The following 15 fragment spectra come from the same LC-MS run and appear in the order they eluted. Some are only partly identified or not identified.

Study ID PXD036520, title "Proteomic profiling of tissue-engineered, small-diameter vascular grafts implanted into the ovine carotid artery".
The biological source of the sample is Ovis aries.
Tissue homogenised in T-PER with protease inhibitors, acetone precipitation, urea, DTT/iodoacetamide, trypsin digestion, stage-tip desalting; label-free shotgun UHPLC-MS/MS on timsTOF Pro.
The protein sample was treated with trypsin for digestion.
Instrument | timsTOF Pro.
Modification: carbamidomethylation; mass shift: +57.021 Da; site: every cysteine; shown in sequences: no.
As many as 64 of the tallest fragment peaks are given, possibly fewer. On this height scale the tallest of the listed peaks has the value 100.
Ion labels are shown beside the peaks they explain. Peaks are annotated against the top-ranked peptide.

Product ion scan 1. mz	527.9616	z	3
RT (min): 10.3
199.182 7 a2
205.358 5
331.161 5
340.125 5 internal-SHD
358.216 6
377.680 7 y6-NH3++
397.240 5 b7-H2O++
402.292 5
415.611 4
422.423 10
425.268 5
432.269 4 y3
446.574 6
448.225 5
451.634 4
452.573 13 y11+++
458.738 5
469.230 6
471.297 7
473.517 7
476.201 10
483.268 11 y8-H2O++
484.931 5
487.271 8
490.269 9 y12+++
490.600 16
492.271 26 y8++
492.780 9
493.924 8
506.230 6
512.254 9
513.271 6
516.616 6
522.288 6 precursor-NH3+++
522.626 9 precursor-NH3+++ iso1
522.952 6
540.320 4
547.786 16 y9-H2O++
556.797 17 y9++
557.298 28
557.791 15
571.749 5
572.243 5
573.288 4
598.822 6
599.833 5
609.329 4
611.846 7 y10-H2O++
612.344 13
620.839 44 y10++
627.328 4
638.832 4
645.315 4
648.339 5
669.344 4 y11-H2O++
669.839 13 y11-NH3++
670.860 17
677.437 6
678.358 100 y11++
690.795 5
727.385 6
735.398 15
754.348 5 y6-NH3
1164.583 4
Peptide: LIDKEVISHDTRR
Confidence in the match: probable

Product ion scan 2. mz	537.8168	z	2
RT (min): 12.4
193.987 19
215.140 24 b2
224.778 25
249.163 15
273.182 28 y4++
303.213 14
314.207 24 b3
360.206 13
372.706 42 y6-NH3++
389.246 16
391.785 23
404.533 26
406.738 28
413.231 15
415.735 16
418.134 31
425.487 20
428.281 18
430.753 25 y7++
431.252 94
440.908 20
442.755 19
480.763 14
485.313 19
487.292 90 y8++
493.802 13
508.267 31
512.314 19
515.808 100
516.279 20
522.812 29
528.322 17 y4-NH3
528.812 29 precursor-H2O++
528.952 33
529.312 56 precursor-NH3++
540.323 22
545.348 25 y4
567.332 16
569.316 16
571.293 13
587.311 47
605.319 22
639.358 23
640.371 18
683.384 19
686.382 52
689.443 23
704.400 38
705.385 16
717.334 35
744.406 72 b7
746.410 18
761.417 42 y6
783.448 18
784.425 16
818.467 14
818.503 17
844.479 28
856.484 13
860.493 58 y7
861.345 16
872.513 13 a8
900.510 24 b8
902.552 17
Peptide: TLVSETIRR
Confidence in the match: secure

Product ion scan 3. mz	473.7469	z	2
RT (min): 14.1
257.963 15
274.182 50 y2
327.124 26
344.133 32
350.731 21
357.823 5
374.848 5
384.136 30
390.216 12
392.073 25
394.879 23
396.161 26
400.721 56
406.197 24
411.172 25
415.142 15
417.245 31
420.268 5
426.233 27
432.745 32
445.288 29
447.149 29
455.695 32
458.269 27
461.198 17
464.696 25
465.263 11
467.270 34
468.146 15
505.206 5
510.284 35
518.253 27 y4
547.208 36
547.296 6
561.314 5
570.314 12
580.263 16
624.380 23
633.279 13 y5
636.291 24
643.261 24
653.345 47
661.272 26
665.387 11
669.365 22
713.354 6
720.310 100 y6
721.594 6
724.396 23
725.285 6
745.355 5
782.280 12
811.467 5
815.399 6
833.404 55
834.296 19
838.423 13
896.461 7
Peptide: LLSDEDVR
Confidence in the match: secure

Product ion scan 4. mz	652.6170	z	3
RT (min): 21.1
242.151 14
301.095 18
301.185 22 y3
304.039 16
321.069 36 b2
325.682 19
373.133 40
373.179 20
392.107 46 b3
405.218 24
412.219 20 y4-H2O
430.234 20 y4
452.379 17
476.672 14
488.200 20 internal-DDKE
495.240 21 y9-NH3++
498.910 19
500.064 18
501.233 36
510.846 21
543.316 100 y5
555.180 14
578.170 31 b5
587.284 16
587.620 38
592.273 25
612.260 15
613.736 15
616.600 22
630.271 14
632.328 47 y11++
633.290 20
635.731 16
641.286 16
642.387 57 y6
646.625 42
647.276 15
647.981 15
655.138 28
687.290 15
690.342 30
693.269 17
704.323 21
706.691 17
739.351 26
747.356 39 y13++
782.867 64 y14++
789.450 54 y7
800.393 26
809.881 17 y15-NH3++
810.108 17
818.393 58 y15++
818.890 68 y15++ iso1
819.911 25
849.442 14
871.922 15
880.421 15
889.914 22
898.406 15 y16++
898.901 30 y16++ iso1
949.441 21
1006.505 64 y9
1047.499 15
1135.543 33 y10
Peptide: CCAADDKEGCFVLEGPK
Confidence in the match: secure

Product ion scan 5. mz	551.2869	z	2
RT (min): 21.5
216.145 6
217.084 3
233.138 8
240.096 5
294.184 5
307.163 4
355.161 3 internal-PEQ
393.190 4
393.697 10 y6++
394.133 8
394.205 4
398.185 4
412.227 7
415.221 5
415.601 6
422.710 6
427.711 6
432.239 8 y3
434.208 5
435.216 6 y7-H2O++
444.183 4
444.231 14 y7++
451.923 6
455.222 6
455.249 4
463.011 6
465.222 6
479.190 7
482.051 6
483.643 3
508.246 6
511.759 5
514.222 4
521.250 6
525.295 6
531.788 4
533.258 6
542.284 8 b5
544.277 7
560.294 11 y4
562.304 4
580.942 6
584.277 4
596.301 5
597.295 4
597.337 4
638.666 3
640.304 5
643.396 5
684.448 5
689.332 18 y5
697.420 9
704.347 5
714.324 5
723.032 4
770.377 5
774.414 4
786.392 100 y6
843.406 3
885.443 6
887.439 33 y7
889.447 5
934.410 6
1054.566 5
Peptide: TLTPEQWAR
Confidence in the match: secure

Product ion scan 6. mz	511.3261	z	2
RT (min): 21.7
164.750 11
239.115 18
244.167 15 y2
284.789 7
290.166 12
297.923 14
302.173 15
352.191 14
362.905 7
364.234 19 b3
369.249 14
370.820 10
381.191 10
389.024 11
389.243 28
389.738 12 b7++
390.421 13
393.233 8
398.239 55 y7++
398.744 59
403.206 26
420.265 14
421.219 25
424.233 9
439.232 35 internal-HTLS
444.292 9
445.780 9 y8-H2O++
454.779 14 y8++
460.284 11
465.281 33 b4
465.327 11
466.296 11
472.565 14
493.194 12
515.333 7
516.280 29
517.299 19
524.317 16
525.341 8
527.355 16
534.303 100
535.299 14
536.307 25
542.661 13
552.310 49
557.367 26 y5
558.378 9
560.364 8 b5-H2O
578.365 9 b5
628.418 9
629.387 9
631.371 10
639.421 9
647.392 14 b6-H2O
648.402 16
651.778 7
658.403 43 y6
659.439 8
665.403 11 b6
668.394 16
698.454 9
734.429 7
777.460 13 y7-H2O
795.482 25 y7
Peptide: LIHTLSLPK
Confidence in the match: secure

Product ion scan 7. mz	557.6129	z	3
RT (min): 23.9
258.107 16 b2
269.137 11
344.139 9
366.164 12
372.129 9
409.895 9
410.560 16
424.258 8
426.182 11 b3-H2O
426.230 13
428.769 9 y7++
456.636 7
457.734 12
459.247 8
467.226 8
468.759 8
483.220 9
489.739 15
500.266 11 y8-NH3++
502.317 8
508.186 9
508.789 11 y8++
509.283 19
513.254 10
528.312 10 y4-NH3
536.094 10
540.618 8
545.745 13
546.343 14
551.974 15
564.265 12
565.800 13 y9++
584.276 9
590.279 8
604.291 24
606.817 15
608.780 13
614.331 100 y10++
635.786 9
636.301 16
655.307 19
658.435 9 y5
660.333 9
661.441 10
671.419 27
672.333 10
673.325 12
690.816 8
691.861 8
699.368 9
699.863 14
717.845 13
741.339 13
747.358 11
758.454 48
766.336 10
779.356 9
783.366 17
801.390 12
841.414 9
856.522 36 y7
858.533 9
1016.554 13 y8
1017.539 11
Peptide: EQWPNCPTIKEIR
Confidence in the match: secure

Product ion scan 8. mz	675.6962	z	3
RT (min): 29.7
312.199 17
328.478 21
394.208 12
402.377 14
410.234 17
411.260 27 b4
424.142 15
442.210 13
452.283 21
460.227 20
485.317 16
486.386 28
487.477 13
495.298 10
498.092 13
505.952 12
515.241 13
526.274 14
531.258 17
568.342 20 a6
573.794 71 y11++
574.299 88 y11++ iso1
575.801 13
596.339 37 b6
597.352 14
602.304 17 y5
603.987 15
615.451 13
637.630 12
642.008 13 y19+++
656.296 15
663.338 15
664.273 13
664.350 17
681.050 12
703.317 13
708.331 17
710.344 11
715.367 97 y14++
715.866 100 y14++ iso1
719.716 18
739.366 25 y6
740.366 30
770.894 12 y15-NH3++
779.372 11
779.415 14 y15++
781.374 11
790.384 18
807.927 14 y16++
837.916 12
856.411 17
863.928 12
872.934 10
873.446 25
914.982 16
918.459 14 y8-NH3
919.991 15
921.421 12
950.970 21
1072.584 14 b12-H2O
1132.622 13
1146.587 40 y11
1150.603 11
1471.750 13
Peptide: TPIVGQPSVPGGPVHLCPGR
Confidence in the match: probable

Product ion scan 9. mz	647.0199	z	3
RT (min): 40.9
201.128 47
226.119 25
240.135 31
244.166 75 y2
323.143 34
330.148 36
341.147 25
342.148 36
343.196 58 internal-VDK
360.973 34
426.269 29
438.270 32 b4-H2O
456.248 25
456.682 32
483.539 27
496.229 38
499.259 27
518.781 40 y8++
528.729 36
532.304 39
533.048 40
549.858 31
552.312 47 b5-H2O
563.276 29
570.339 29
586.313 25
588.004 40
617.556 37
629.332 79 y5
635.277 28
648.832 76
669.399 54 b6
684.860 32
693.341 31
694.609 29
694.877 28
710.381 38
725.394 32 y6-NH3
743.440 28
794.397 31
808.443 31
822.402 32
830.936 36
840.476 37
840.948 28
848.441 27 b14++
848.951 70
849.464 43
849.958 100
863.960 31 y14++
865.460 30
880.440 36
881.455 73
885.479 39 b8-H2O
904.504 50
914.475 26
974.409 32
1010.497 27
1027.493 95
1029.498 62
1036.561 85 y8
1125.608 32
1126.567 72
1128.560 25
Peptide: LVDKNVFSFFLNRDPK
Confidence in the match: probable

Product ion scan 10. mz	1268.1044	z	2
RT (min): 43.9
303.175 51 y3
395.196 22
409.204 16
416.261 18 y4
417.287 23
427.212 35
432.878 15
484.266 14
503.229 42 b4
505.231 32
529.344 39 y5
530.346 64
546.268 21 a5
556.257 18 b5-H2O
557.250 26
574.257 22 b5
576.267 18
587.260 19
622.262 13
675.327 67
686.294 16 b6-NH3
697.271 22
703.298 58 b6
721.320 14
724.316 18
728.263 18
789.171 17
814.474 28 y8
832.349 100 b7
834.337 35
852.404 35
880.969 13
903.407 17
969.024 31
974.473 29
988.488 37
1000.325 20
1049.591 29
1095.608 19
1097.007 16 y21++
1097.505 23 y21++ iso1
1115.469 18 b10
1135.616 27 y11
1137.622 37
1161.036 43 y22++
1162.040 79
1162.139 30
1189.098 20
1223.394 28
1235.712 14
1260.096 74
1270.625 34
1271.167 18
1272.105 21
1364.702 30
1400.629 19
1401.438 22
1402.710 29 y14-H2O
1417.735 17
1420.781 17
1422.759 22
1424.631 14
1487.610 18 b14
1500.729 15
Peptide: TLQCAEEPDAGEVSSFDVAIIAGR
Confidence in the match: secure

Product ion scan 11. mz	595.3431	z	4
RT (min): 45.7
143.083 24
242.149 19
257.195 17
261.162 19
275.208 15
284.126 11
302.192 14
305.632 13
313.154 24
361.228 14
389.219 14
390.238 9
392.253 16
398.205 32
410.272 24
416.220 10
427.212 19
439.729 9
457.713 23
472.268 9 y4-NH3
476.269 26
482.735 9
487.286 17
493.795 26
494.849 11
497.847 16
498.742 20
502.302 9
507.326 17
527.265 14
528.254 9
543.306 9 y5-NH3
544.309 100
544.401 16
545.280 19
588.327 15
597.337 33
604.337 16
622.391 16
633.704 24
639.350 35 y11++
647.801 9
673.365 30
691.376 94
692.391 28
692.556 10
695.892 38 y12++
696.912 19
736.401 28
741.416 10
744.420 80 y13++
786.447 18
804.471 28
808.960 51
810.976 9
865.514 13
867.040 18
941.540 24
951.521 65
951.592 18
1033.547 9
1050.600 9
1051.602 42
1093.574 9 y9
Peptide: AVVPDPALKPLALLYEQAASRR
Confidence in the match: uncertain

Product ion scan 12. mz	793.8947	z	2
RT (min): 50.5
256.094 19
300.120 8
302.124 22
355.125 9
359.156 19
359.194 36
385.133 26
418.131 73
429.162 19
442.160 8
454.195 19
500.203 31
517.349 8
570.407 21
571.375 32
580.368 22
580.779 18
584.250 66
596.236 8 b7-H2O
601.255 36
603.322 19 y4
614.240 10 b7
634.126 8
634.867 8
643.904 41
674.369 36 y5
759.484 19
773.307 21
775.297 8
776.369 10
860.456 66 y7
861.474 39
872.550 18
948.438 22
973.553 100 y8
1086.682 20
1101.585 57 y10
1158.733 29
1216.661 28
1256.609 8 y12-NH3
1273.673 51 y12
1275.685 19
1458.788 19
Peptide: [Acetyl]-AEAGDGALSVAEWLR
Confidence in the match: probable

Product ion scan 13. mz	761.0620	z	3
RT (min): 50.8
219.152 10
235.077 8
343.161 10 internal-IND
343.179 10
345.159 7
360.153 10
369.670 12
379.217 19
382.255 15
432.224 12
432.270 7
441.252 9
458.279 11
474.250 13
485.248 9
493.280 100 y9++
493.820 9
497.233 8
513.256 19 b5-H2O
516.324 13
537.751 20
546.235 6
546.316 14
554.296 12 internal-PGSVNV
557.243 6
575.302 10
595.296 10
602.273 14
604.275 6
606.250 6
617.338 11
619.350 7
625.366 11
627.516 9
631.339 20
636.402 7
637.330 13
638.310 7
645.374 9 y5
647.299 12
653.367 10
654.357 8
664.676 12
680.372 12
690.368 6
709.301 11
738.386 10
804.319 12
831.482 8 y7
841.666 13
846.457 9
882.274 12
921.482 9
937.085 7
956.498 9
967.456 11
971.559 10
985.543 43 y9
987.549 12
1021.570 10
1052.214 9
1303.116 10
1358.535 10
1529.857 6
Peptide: ATVVCLINDFYPGSVNVVWK
Confidence in the match: uncertain

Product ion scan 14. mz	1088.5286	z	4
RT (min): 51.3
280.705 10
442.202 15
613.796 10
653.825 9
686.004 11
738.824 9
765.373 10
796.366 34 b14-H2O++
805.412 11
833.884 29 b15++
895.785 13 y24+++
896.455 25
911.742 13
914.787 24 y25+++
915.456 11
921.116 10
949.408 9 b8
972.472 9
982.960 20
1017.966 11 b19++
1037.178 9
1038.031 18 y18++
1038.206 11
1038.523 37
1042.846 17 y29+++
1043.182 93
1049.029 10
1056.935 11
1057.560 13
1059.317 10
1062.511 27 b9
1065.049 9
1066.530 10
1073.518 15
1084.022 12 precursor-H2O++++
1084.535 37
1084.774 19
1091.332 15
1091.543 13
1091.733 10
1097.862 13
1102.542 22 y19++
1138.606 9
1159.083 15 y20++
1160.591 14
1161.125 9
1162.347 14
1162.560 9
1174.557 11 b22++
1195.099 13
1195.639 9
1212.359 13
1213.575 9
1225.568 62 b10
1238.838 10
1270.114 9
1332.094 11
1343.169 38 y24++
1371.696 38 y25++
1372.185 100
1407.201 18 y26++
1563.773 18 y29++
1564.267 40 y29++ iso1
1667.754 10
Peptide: KSDLFQDDLYPDTAGPEAALEAEEWFEGRDADPLLVSLK
Confidence in the match: probable

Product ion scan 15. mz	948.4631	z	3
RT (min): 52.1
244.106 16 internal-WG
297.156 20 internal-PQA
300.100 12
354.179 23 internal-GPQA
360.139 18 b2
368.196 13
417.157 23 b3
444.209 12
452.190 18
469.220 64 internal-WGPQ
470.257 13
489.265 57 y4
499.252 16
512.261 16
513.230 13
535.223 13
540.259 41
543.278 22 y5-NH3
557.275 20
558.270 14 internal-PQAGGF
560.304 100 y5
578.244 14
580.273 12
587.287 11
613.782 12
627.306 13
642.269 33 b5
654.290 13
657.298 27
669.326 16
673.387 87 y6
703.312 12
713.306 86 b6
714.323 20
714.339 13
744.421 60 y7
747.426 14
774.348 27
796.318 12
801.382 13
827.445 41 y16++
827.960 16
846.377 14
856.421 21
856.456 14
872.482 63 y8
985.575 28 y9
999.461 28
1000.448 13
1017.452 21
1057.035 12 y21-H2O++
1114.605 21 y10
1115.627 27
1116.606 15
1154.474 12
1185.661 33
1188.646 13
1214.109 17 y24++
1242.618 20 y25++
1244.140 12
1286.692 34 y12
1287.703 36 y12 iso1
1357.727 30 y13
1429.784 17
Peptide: [Acetyl]-MWGPQAGGFSEPQAATAEIQAIADQVK
Confidence in the match: secure